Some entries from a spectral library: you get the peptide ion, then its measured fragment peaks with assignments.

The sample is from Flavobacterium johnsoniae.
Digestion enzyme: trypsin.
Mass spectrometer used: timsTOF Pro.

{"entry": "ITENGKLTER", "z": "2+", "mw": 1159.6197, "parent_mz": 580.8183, "peaks": [[1160.631, 100, "prec"], [524.271, 30, "y9 2+"], [946.495, 30, "y8"], [817.455, 22, "y7"], [405.211, 10, "y3"], [465.247, 10], [703.411, 10, "y6"], [518.298, 10, "y4"], [515.765, 9, "y9-NH3 2+"], [572.304, 7, "prec-NH3 2+"], [571.816, 6, "prec-H2O 2+"], [518.285, 6], [1048.547, 5], [400.717, 5, "y7-NH3 2+"], [515.268, 5, "y9-H2O 2+"], [464.756, 4], [517.769, 4], [931.473, 4], [1030.519, 4, "y9-NH3"], [802.421, 4], [847.452, 4], [800.413, 4, "y7-NH3"], [429.196, 4], [930.480, 4], [646.432, 3], [409.229, 3, "y7 2+"], [529.294, 3], [753.247, 3], [474.291, 3], [984.468, 3], [702.375, 3], [1058.509, 3], [327.125, 3], [686.378, 3, "y6-NH3"], [846.457, 2], [643.343, 2, "b6"], [615.355, 2], [756.423, 2, "b7"], [801.439, 2], [947.523, 2], [766.372, 2], [1047.558, 2, "y9"], [603.340, 2], [703.391, 2], [1032.524, 2], [1004.517, 2], [513.228, 2], [1050.563, 2], [572.791, 2], [582.683, 2], [729.435, 2], [502.764, 1]]}
Chance of being right: 99%

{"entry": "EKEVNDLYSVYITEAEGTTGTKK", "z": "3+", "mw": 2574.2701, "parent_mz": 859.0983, "peaks": [[1717.910, 100], [2578.293, 87], [821.440, 68, "y8"], [1122.572, 62, "y11"], [2558.289, 56], [2318.145, 45, "y21"], [1643.876, 45], [1554.779, 37, "b13"], [2090.033, 34, "y19"], [1021.511, 30, "y10"], [892.473, 28, "y9"], [861.383, 21], [828.410, 20, "b7"], [588.303, 20], [851.932, 19], [747.374, 12], [692.396, 12, "y7"], [434.233, 11], [580.785, 11, "b10-NH3 2+"], [580.289, 11, "b10-H2O 2+"], [697.322, 10, "b6-H2O"], [1235.633, 10, "y12"], [729.371, 10], [854.765, 10], [878.928, 10], [387.190, 10, "b3"], [1097.034, 10], [270.143, 10], [617.301, 10], [426.317, 9], [852.364, 9], [777.851, 9], [995.014, 9], [699.855, 9, "y13 2+"], [541.804, 9], [677.829, 9], [508.250, 8], [715.695, 8], [732.873, 8], [848.485, 8], [1123.520, 8], [240.133, 8, "b2-H2O"], [332.197, 8], [599.324, 8], [749.397, 8, "y14 2+"], [897.446, 8], [1229.100, 8], [598.789, 8], [850.044, 8], [1236.655, 8], [534.322, 8, "y5"], [726.918, 8], [1037.006, 8, "y19-NH3 2+"], [371.175, 8], [422.243, 8], [468.244, 8, "b4-H2O"], [733.341, 8], [1095.041, 8, "y20 2+"], [575.253, 7], [725.357, 7], [743.323, 7], [522.250, 7], [607.274, 7], [717.331, 7]]}
Chance of being right: 99%

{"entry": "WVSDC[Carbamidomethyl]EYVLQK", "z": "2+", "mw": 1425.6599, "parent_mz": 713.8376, "peaks": [[1141.520, 100, "y9"], [1425.683, 64], [258.158, 43, "a2"], [716.350, 35], [1428.699, 32], [650.387, 21, "y5"], [487.322, 17, "y4"], [388.255, 16, "y3"], [754.276, 15], [705.334, 15, "prec-NH3 2+"], [736.262, 13], [1141.485, 11], [275.164, 11], [1240.579, 11, "y10"], [1259.582, 8], [351.174, 8], [405.107, 7, "internal DC[Carbamidomethyl]E"], [669.261, 7], [704.345, 6], [630.305, 6], [338.145, 6], [875.366, 6], [1054.492, 6, "y8"], [716.369, 6], [918.916, 6], [940.457, 6], [269.127, 5], [609.794, 5], [492.133, 5], [924.324, 5], [552.207, 5], [693.807, 5], [996.408, 5], [456.247, 5], [988.453, 5], [351.183, 5], [345.211, 5], [898.396, 5], [381.249, 5], [568.173, 5, "internal DC[Carbamidomethyl]EY"], [1102.484, 5], [617.325, 5], [338.084, 4], [1140.537, 4], [258.143, 4, "y2-NH3"], [283.140, 4], [453.107, 4], [502.334, 4], [618.809, 4], [655.194, 4], [691.257, 4], [966.436, 4], [1056.493, 4], [241.128, 4], [263.139, 4], [286.156, 4, "b2"], [592.332, 4], [650.351, 4], [240.128, 4], [391.186, 4], [538.180, 4], [597.306, 4], [667.234, 4], [679.215, 4]]}
Chance of being right: 99%

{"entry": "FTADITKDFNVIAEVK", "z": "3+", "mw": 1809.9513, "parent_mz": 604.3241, "peaks": [[1562.845, 100, "y14"], [1663.890, 50, "y15"], [1263.695, 33, "y11"], [559.344, 30, "y5"], [746.909, 18, "y13 2+ M+1"], [746.404, 16, "y13 2+"], [446.260, 15, "y4"], [1034.550, 15, "y9"], [1376.775, 15, "y12"], [658.413, 13, "y6"], [772.456, 10, "y7"], [598.324, 8, "prec-H2O 3+"], [221.127, 8, "a2"], [1645.885, 8, "y15-H2O"], [1117.594, 7], [231.111, 7, "b2-H2O"], [375.224, 7, "y3"], [1162.645, 6, "y10"], [1004.509, 5], [1546.813, 4], [644.325, 4], [288.115, 4], [435.186, 4, "b4"], [705.355, 4], [1317.669, 4], [919.518, 4, "y8"], [1566.865, 4], [1673.881, 4], [892.441, 3, "b8"], [1252.617, 3, "b11"], [548.271, 3, "b5"], [993.478, 3], [300.153, 3, "internal ADI"], [598.988, 3], [488.216, 3], [1005.497, 3], [589.263, 2], [503.251, 2], [246.180, 2, "y2"], [1154.560, 2], [773.427, 2], [1105.550, 2], [791.399, 2], [906.432, 2], [690.391, 2], [577.784, 2], [1153.537, 2], [401.198, 2], [569.333, 2], [303.153, 2], [476.211, 2, "internal DFNV"], [520.274, 2, "a5"], [549.966, 2], [1417.727, 2], [632.319, 2], [645.848, 2], [1163.639, 2, "y10 M+1"], [506.257, 2], [788.431, 2], [357.212, 2, "y3-H2O"], [606.289, 2], [746.379, 2], [905.435, 2], [1039.516, 2, "b9"]]}
Chance of being right: 99%

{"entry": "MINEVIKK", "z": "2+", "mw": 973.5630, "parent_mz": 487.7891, "peaks": [[730.443, 100, "y6"], [843.526, 33, "y7"], [616.404, 12, "y5"], [478.748, 9], [315.163, 8], [388.288, 8, "y3"], [411.180, 7], [240.190, 6], [635.332, 6], [654.281, 5], [457.286, 5], [713.433, 5, "y6-NH3"], [463.787, 5], [826.505, 5, "y7-NH3"], [452.258, 4], [733.448, 4], [494.261, 4], [484.237, 4], [456.250, 4], [855.497, 4], [344.162, 4], [370.197, 4], [453.171, 4], [474.191, 3], [550.282, 3], [359.172, 3, "b3"], [450.797, 3], [275.211, 3, "y2"], [603.347, 3], [854.489, 3], [632.314, 3], [631.355, 3], [569.321, 3], [217.133, 3, "a2"], [296.131, 3], [343.164, 3], [584.332, 3], [846.530, 3], [382.744, 3], [527.325, 3], [654.303, 3], [541.351, 3], [327.197, 2], [645.346, 2], [717.437, 2], [854.515, 2], [783.337, 2], [614.319, 2], [653.286, 2], [244.088, 2], [372.262, 2], [741.407, 2], [898.576, 2], [380.199, 2], [485.708, 2], [598.387, 2, "y5-H2O"], [771.377, 2], [603.406, 1], [731.417, 1]]}
Chance of being right: 99%